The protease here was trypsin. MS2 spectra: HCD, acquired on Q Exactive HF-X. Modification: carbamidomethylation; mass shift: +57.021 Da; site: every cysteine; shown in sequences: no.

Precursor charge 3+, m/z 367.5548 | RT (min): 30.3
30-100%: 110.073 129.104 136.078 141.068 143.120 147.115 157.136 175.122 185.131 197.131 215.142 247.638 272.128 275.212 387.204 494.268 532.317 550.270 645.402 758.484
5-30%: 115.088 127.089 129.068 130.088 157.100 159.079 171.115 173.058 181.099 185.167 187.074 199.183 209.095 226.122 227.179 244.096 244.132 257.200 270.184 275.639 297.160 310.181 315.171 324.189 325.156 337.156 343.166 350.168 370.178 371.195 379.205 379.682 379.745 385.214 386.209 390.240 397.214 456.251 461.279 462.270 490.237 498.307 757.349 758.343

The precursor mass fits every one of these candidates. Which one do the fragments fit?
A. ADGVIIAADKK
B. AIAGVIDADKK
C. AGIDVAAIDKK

ADGVIIAADKK, labeled A. Matched b and y ions by option: 12 for A, 5 for B and 6 for C.

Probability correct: 99%
Fragment matches:
129.104  y1-H2O
532.317  y5
645.402  y6
275.212  y2
147.115  y1
272.128  int(DGV)
758.484  y7
159.079  a2
187.074  b2
343.166  b4
461.279  y4
315.171  a4
130.088  y1-NH3
270.184  int(GVI)
244.096  b3
390.240  y3
385.214  int(DGVI)
379.745  y7 2+
456.251  b5
325.156  b4-H2O
257.200  y2-H2O
386.209  int(AADK)
371.195  int(IAAD)